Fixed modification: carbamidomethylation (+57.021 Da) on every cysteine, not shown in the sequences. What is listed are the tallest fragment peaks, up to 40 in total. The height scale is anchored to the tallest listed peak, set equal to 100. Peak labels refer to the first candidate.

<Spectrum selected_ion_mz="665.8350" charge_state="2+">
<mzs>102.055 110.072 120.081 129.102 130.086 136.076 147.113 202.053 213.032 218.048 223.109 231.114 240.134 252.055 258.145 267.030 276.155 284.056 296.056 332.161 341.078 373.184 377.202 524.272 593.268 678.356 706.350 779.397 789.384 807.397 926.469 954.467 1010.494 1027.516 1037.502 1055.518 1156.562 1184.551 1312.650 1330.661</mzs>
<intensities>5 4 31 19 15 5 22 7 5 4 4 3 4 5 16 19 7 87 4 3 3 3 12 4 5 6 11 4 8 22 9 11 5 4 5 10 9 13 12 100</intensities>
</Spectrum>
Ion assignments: y1 = 147.113, y2 = 276.155, y3 = 377.202, y4 = 524.272, b3 = 373.184, b5 = 593.268, b6 = 706.350, b7 = 807.397, b8 = 954.467, b9 = 1055.518, b10 = 1184.551, y1-H2O = 129.102, y1-NH3 = 130.086, y2-H2O = 258.145, y10-H2O = 1156.562, b7-H2O = 789.384, b9-H2O = 1037.502, a6 = 678.356, a8 = 926.469, a9 = 1027.516, precursor = 1330.661, E immonium = 102.055, F immonium = 120.081, Y immonium = 136.076
Top hit: RSEYGLTFTEK (0.99)
Mods: none
Theoretical neutral mass: 1329.6565 Da
Precursor error: -0.8 ppm
Bonds covered: 7 of 10
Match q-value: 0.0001
Taxon: Danio rerio
Order not shown by the fragments: R1-E3, Y4-G5

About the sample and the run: The biological source of the sample is Danio rerio. Recorded for this sample: material: larval heads. Cleaved with trypsin. These spectra were measured on Q Exactive. Processing: isotope clusters collapsed and converted to charge 1; other peaks left as measured.